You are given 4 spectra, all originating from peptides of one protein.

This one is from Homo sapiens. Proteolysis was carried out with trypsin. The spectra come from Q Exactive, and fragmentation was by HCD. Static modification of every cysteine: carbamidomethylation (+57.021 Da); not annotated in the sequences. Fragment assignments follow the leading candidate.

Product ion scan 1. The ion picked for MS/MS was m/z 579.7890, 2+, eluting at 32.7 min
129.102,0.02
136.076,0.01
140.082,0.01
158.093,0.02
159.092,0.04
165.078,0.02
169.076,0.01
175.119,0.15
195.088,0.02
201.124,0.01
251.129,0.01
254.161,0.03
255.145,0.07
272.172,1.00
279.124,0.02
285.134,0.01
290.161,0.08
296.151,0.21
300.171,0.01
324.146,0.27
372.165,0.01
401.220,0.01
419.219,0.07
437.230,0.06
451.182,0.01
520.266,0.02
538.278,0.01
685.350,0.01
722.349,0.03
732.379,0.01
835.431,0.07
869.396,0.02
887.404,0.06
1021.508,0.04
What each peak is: y1 at 175.119; y2 at 272.172; y6 at 722.349; y7 at 835.431; y8 at 1021.508; b2 at 324.146; b3 at 437.230; b4 at 538.278; b5 at 685.350; b7 at 887.404; y1-NH3 at 158.093; y2-H2O at 254.161; y2-NH3 at 255.145; b3-H2O at 419.219; b4-H2O at 520.266; b7-H2O at 869.396; a2 at 296.151; internal WI at 300.171; internal WIT at 401.220; internal TFSD at 451.182; immonium W at 159.092
Peptide candidates:
#1 HWITFSDPR	0.99

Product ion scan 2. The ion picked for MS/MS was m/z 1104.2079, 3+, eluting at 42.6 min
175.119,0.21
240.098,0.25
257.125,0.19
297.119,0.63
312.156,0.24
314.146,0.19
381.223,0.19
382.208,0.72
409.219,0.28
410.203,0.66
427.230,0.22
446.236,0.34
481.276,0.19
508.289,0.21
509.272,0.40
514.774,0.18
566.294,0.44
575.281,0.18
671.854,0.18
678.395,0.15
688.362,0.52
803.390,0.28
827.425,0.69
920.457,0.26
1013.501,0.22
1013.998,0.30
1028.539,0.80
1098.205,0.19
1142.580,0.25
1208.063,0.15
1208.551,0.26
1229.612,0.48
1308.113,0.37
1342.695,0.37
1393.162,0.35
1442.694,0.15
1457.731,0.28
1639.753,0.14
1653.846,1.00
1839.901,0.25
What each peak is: y1 at 175.119; y4 at 446.236; y5 at 575.281; y6 at 688.362; y7 at 803.390; y9 at 1028.539; y9++ at 514.774; y10 at 1142.580; y11 at 1229.612; y12 at 1342.695; y12++ at 671.854; y13 at 1457.731; y15 at 1653.846; y15++ at 827.425; y17 at 1839.901; y17++ at 920.457; y18++ at 1013.501; y23++ at 1308.113; y25++ at 1393.162; y26++ at 1442.694; b2 at 257.125; b3 at 314.146; b4 at 427.230; b2-NH3 at 240.098; b3-NH3 at 297.119; b4-H2O at 409.219; b4-NH3 at 410.203; b5-H2O at 508.289; b5-NH3 at 509.272; b6-NH3 at 566.294; b7-H2O at 678.395; b15-H2O at 1639.753; precursor-H2O+++ at 1098.205; internal PVD at 312.156; y18++ iso1 at 1013.998
Peptide candidates:
#1 QQGLVGISLNCDWGEPVDISNPKDLEAAER	0.99

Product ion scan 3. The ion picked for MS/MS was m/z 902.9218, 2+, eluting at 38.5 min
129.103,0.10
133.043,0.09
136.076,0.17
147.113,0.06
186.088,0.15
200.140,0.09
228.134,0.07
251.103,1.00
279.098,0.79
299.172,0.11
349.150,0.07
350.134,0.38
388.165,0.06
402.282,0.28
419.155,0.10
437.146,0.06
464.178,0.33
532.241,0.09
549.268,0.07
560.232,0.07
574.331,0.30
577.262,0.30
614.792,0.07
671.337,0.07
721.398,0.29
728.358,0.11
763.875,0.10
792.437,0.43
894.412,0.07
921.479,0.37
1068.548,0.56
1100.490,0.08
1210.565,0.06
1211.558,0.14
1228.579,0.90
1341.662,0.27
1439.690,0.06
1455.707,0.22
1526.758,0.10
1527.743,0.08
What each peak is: y1 at 147.113; y3 at 402.282; y5 at 574.331; y6 at 721.398; y7 at 792.437; y8 at 921.479; y9 at 1068.548; y10 at 1228.579; y10++ at 614.792; y11 at 1341.662; y11++ at 671.337; y12 at 1455.707; y12++ at 728.358; y13++ at 763.875; b2 at 279.098; b3 at 350.134; b4 at 464.178; b5 at 577.262; y1-H2O at 129.103; y10-H2O at 1210.565; y10-NH3 at 1211.558; b5-NH3 at 560.232; a2 at 251.103; a5 at 549.268; precursor-NH3++ at 894.412; internal AN at 186.088; internal NL-CO at 200.140; internal NL at 228.134; internal ANL at 299.172; internal YAN at 349.150; internal NLC at 388.165; internal CFE at 437.146; immonium C(cam) at 133.043; immonium Y at 136.076
Peptide candidates:
#1 DYANLCFEAFGDRVK	0.99

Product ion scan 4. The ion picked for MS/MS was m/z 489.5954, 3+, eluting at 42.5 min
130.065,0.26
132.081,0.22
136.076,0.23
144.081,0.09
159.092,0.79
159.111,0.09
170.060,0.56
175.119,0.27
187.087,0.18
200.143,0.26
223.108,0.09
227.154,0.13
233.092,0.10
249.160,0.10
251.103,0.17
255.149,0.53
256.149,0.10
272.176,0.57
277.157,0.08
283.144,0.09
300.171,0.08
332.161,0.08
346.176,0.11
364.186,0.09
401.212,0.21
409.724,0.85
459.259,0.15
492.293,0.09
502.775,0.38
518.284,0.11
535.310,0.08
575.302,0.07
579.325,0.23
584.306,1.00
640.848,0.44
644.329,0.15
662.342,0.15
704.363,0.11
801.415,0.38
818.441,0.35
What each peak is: y1 at 175.119; y4 at 535.310; y6 at 818.441; y6++ at 409.724; y7++ at 459.259; y8++ at 502.775; y9++ at 584.306; y10++ at 640.848; b2 at 300.171; y4-NH3 at 518.284; y5-NH3 at 704.363; y6-NH3 at 801.415; y6-NH3++ at 401.212; y9-H2O++ at 575.302; a2 at 272.176; internal YS-CO at 223.108; internal YS-H2O at 233.092; internal LY-CO at 249.160; internal YS at 251.103; internal LY at 277.157; internal LYS-H2O at 346.176; internal LYS at 364.186; internal PWGFR at 644.329; immonium Y at 136.076; immonium W at 159.092
Peptide candidates:
#1 WLYSVPWGFRR	0.99

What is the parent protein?
Lactase-like protein (LCTL, Q6UWM7).

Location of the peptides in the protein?
DYANLCFEAFGDRVK (180-194), HWITFSDPR (195-203), QQGLVGISLNCDWGEPVDISNPKDLEAAER (252-281), WLYSVPWGFRR (383-393).

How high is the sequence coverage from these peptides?
65/567 residues (11%).